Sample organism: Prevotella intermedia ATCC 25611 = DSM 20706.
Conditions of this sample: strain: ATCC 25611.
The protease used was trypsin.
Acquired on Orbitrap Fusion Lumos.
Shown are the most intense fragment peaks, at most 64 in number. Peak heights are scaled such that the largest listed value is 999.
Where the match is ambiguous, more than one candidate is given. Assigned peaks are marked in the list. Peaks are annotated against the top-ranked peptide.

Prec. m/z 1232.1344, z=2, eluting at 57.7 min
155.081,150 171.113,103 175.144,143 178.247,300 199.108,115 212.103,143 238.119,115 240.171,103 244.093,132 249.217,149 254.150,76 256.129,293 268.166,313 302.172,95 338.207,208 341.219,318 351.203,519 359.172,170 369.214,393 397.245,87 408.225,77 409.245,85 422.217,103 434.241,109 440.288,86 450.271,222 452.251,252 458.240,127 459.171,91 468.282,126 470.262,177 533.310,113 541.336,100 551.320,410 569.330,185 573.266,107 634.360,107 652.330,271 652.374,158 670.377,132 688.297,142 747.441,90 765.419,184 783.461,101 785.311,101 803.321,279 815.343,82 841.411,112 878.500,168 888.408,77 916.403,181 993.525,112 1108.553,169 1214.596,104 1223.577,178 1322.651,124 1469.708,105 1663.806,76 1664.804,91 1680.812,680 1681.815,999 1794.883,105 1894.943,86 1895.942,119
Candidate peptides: unidentified
Precursor neutral mass: 2462.254 Da